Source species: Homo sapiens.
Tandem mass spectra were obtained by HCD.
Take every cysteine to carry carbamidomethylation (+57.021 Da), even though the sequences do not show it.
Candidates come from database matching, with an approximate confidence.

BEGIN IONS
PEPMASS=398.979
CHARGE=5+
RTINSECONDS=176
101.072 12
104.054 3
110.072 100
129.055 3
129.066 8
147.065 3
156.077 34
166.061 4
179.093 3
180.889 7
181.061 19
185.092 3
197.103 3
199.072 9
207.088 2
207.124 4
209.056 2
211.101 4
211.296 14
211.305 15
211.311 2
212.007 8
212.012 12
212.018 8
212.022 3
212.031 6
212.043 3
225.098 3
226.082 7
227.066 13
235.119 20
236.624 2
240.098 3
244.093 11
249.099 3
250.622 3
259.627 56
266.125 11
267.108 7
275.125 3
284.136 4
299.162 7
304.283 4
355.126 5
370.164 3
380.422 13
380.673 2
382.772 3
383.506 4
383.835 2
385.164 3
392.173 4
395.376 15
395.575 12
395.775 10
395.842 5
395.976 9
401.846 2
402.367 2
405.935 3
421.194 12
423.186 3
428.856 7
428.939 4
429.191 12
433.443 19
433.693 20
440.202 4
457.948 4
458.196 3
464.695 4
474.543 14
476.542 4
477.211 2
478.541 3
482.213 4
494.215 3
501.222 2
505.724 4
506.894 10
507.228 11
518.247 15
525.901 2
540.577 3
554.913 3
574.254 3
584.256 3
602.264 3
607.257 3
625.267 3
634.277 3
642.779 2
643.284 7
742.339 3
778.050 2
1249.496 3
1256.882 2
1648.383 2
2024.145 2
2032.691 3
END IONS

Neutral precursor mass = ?
That works out to 1989.859 Da: (m/z − 1.00728) × 5.

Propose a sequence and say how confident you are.
QDQTPHHHMHSHPHQH - 0.99

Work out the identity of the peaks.
101.07 = a1 | 104.05 = immonium M | 110.07 = immonium H | 156.08 = y1 | 197.10 = int. HS-CO | 207.09 = int. HS-H2O | 207.12 = int. PH-CO | 211.10 = y3²⁺ | 225.10 = int. HS | 226.08 = b2-H2O | 227.07 = b2-NH3 | 235.12 = int. PH | 244.09 = b2 | 259.63 = y4²⁺ | 266.13 = y2-H2O | 267.11 = y2-NH3 | 275.13 = int. HH | 284.14 = y2 | 355.13 = b3-NH3 | 395.38 = precursor-H2O⁵⁺ | 395.58 = precursor-NH3⁵⁺ | 395.78 = precursor-NH3⁵⁺ 13C | 395.98 = precursor-NH3⁵⁺ 13C2 | 421.19 = y3 | 428.86 = y10³⁺ | 440.20 = y7²⁺ | 474.54 = y11³⁺ | 482.21 = b8-H2O²⁺ | 501.22 = y4-NH3 | 505.72 = y8²⁺ | 506.89 = y12³⁺ | 507.23 = y12³⁺ 13C | 518.25 = y4 | 540.58 = y13³⁺ | 574.25 = y9²⁺ | 625.27 = b10²⁺ | 642.78 = y10²⁺ | 742.34 = y6

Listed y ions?
y1, y2, y3, y4, y6, y7, y8, y9, y10, y11, y12 and y13.